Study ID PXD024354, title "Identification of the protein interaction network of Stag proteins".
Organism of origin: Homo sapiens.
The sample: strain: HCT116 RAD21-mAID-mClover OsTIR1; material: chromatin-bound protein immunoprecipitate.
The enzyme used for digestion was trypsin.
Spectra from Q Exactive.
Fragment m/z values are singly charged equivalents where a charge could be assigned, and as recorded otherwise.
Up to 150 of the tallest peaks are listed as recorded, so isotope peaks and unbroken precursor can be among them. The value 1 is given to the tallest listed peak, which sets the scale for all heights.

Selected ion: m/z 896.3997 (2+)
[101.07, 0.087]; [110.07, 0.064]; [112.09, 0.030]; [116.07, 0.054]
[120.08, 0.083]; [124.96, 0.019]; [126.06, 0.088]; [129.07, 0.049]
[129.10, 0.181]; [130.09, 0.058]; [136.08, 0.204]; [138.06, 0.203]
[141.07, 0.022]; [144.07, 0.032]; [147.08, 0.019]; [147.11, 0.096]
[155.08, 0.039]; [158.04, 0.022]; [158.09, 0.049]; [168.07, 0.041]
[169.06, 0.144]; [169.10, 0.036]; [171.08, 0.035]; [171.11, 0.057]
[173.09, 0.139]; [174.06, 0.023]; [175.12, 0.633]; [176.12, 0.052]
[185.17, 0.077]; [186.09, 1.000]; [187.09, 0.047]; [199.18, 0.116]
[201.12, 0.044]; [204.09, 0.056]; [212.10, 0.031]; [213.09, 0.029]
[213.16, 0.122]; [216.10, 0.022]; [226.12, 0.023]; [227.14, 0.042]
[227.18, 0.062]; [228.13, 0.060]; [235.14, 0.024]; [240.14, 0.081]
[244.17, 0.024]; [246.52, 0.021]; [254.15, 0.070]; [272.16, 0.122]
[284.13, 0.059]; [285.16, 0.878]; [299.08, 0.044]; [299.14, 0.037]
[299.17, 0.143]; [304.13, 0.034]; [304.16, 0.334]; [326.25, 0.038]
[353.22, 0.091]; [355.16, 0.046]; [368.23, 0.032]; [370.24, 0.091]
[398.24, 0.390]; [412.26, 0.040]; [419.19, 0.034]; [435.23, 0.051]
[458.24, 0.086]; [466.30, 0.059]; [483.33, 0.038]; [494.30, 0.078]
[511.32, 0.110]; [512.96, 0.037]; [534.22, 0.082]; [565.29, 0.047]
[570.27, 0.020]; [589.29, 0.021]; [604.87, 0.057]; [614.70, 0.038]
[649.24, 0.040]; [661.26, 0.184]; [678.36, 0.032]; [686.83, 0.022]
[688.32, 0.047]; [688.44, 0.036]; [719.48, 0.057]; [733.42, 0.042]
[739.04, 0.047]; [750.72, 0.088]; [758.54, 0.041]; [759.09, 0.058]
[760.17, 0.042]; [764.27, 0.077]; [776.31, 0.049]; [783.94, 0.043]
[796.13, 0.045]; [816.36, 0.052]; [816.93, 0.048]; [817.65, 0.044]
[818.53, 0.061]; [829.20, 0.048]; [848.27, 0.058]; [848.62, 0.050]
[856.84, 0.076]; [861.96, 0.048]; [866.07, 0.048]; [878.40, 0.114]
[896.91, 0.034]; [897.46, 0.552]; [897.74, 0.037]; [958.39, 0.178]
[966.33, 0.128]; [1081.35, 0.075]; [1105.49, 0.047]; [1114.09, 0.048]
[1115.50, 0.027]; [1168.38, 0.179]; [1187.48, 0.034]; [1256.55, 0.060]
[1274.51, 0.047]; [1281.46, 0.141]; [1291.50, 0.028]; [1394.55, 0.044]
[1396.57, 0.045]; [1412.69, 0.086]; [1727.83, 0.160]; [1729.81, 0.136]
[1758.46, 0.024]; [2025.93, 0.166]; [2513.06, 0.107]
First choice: GQVIIISDSDDDDDER
Match confidence: confident
Alternatives: none close
Theoretical neutral mass: 1790.7806 Da
Mass error: +2.4 ppm
Intensity explained: 45%
Backbone bonds with an ion: 13 of 15
Protein match: Probable helicase senataxin (SETX, Q7Z333)
Precursor neutral mass: 1790.785 Da
Order taken from the database: G1-Q2, S9-D10
Annotation:
175.12 y1+
304.16 y2+
419.19 y3+
534.22 y4+
649.24 y5+
764.27 y6+
966.33 y8+
1081.35 y9+
1168.38 y10+
1281.46 y11+
1394.55 y12+
186.09 b2+
285.16 b3+
398.24 b4+
511.32 b5+
169.06 b2-NH3+
494.30 b5-NH3+
158.09 a2+
370.24 a4+
483.33 a5+
185.17 internal VI-CO
199.18 internal II-CO
201.12 internal IS
213.16 internal VI
227.18 internal II
228.13 internal QV
326.25 internal VII
101.07 Imm-Q
112.09 Imm-R-NH3
176.12 y1+ M+1
187.09 b2+ M+1